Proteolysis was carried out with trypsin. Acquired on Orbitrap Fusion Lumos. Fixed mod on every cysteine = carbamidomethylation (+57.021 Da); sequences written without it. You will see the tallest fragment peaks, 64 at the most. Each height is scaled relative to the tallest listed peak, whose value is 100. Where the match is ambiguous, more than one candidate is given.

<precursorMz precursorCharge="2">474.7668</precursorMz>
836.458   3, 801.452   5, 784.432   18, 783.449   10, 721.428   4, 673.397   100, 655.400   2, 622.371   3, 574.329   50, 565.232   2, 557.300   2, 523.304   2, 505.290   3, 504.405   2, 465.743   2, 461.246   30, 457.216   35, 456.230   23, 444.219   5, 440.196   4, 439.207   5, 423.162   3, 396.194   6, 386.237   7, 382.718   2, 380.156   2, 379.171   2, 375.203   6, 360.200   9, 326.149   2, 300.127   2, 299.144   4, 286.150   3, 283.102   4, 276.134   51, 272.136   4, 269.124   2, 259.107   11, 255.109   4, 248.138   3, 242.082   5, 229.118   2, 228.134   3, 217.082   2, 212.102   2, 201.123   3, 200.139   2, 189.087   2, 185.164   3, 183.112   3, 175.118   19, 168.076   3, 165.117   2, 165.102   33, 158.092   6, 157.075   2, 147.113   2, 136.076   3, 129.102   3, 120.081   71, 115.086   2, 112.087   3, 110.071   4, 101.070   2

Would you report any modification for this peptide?
No reportable modification.

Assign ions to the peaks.
y1 +R 175.118; y3 +GQ 360.200; y4 +T 461.246; y5 +I 574.329; y6 +V 673.397; y7 +Q 801.452; b2 +FQ 276.134; b3 +V 375.203; y1-NH3 158.092; y2-NH3 286.150; y4-NH3 444.219; y5-NH3 557.300; y7-H2O 783.449; y7-NH3 784.432; b2-NH3 259.107; a2 248.138; int QV-CO 200.139; int QV 228.134; Imm-Q 101.070; Imm-R-NH3 112.087; Imm-F 120.081

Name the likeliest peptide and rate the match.
  FQVITGQR (confidence 99%)

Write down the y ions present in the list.
y1, y3, y4, y5, y6 and y7.

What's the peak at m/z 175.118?
m/z 175.118 is labelled y1, which refers to the last residue (R), charge 1+.

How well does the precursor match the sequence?
The calculated m/z is 474.7667, so the error is +0.2 ppm.

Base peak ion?
The peak at m/z 673.397 comes from y6, that is, the last 6 residues (VITGQR), charge 1+.